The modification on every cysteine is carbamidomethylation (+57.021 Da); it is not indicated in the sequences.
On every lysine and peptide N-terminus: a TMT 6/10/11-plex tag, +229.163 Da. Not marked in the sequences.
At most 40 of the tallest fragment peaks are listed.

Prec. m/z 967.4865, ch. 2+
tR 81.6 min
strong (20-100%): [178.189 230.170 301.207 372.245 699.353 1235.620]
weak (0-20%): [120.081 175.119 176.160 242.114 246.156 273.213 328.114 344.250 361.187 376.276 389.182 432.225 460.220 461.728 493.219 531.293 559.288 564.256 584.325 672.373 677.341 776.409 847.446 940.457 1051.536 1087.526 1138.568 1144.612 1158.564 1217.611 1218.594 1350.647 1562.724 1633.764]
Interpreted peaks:
imm(F) 120.08
y1 175.12
cleaved tag 230.17
internal-PSG 242.11
y2 246.16
a1 273.21
b1 301.21
internal-PDD 328.11
a2 344.25
b2 372.25
internal-PSGF 389.18
internal-PSGFA 460.22
y4 493.22
internal-PSGFAV 559.29
y5 564.26
b4 584.33
y6 677.34
b5 699.35
y7 776.41
y8 847.45
b8 940.46
y10 1051.54
b9 1087.53
y11 1138.57
b10 1158.56
y12-H2O 1217.61
y12-NH3 1218.59
y12 1235.62
y13 1350.65
y15 1562.72
y16 1633.76
Potential peptides:
#1 AAPDDPSGFAVLASCAR (99%)
Modifications: only the fixed ones; Molecular formula: C80[13C]4H133N22[15N]O27S; Calculated monoisotopic mass: 1932.9567 Da; Error: +0.9 ppm; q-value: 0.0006; Neutral mass: 1932.958 Da; Residues whose order the peaks leave open: P3-D4, S14-C15

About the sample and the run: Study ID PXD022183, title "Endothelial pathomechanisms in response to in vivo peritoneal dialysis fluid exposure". Sample origin: Homo sapiens. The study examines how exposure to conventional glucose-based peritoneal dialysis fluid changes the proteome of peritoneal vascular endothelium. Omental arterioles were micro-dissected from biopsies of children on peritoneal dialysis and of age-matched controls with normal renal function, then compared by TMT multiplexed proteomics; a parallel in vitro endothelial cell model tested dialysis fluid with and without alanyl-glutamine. The digesting enzyme was trypsin. Fragmentation was carried out by HCD, with Q Exactive as the instrument.